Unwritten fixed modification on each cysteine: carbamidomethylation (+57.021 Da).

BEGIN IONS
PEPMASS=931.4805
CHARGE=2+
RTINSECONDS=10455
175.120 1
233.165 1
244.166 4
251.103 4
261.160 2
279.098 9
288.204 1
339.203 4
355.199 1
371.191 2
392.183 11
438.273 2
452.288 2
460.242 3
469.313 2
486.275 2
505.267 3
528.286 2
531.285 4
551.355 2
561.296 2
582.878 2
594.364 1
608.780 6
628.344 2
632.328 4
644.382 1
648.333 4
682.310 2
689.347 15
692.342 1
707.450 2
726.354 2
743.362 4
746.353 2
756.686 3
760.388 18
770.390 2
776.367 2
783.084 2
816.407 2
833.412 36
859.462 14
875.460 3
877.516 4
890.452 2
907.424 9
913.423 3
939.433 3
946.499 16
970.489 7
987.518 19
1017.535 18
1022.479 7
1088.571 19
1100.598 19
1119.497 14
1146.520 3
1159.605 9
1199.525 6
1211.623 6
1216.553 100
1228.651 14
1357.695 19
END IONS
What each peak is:
244.17,y2 +PK
460.24,y4 +SE
531.29,y5 +A
632.33,y6 +T
689.35,y7 +G
760.39,y8 +A
859.46,y9 +V
987.52,y10 +Q
1100.60,y11 +L
1228.65,y12 +Q
1357.70,y13 +E
279.10,b2 +DY
392.18,b3 +L
505.27,b4 +L
875.46,b7 +EQL
355.20,y3-H2O
743.36,y8-NH3
970.49,y10-NH3
1211.62,y12-NH3
251.10,a2
371.19,internal-LEQ
Suggested sequence: DYLLEQLQVAGTASEPK
Probability: 99%
Competing matches: n/a
PTMs: none
Theoretical neutral mass: 1860.9469 Da
Bonds covered: 13 of 16
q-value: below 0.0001
Neutral mass: 1860.946 Da
Stretches of unproven order: D1-Y2, S14-E15, P16-K17

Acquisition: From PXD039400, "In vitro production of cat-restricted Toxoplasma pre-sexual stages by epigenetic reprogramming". Organisms in this study: Homo sapiens and Toxoplasma gondii RH. The digesting enzyme was trypsin. The mass spectrometer used for acquisition was Q Exactive HF.